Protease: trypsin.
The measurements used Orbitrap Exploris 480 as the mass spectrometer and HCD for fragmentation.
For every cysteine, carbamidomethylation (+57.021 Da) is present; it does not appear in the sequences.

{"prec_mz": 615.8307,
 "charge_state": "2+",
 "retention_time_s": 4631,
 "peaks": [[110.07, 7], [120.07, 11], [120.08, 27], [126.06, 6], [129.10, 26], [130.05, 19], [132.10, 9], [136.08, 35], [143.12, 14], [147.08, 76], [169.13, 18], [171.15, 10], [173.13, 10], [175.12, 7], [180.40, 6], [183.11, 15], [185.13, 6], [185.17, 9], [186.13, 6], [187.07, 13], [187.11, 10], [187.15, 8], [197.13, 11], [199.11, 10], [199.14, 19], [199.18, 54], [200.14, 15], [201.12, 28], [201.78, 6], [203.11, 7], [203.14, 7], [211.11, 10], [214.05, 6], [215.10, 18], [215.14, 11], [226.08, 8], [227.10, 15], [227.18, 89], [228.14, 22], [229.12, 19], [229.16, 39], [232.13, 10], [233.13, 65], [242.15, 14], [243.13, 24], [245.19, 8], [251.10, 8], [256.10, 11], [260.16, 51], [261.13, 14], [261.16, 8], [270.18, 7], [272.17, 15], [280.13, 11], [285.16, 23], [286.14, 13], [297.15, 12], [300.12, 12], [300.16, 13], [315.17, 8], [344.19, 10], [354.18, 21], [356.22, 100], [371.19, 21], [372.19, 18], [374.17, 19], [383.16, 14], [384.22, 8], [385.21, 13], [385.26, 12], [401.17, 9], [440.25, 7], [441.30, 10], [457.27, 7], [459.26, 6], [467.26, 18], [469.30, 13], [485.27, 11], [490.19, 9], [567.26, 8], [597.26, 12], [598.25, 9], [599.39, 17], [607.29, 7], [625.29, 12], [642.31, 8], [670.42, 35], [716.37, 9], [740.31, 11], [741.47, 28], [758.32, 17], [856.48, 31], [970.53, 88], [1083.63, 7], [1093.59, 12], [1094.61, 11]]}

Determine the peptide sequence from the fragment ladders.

The 2+ precursor at m/z 615.8307 corresponds to a neutral mass of 1229.647 Da.

Starting from water plus a proton (19.018), the y series reads from the C-terminus:
y1 175.12: +156.10 = R
y2 272.17: +97.05 = P
y3 385.26: +113.09 = L/I
y5 599.39: +214.13 = a gap (could be L/I + T, in either order)
y6 670.42: +71.03 = A
y7 741.47: +71.05 = A
y8 856.48: +115.01 = D
y9 970.53: +114.05 = N
y10 1083.63: +113.10 = L/I
Difference between MH+ and the last y ion: 147.02 = M(+15.99)

b series, reading in from the N-terminus, initial value a proton (1.007):
b2 261.13: +260.12 = a gap (could be L/I + M(+15.99), or P + Y, in either order)
b4 490.19: +229.06 = a gap (could be D + N, in either order)

These steps get as far as M(+15.99)LNDAA[gap 214.13]LPR, leaving the gaps open. Mass does not tell L from I, so L stands for either.

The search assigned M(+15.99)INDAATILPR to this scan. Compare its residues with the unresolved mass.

214.13 = TI (calculated 214.132)
Total: 1229.644 Da calculated, 1229.647 Da from the precursor.

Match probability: 99%
Peak labels: 175.12 is y1, 272.17 is y2, 385.26 is y3, 599.39 is y5, 670.42 is y6, 741.47 is y7, 856.48 is y8, 970.53 is y9, 1083.63 is y10, 261.13 is b2, 490.19 is b4, 197.13 is b2-64, 233.13 is a2